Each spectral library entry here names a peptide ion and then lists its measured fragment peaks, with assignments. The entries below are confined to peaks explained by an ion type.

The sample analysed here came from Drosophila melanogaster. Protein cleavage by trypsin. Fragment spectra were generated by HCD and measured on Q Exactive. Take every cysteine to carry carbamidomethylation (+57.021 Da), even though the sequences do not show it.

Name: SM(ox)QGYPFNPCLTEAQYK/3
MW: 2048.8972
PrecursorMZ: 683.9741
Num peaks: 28
101.071 16 Q immonium
102.055 9 E immonium
120.081 37 F immonium
129.102 100 y1-H2O
130.087 15 y1-NH3
133.043 17 C(cam) immonium
136.076 54 Y immonium
147.113 24 y1
171.076 7 b2-CH4SO
235.075 16 b2
299.138 7 b3-CH4SO
310.176 25 y2
349.151 13 internal QGY
359.171 24 internal PFN
371.175 10 internal PCL
375.170 7 internal CLT
420.155 13 b4
420.226 7 y3-H2O
421.210 13 y3-NH3
438.234 8 y3
509.273 23 y4
565.208 7 b5-H2O
583.220 17 b5
638.314 13 y5
739.363 23 y6
852.441 21 y7
1012.467 10 y8
1109.532 16 y9
Match confidence: near certain, 99%

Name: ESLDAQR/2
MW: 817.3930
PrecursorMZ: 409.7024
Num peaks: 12
101.071 16 Q immonium
102.055 36 a1
112.087 17 R-NH3 immonium
158.092 35 y1-NH3
175.119 100 y1
189.087 20 a2
217.082 12 b2
286.149 18 y2-NH3
303.177 13 y2
374.214 82 y3
489.240 61 y4
602.327 19 y5
Match confidence: near certain, 98%

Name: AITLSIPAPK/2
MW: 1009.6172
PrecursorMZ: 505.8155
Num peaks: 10
129.102 65 y1-H2O
130.087 18 y1-NH3
147.112 21 y1
157.134 100 a2
185.129 20 b2
244.166 78 y2
268.165 23 b3-H2O
412.254 66 y4
612.371 19 y6
826.501 26 y8
Match confidence: near certain, 99%

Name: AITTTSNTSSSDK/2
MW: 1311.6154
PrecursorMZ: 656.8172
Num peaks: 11
129.102 38 y1-H2O
130.087 32 y1-NH3
147.112 28 y1
157.133 100 a2
185.129 40 b2
349.170 27 y3
436.202 26 y4
523.237 23 y5
624.284 21 y6
825.370 18 y8
926.402 16 y9
Match confidence: near certain, 99%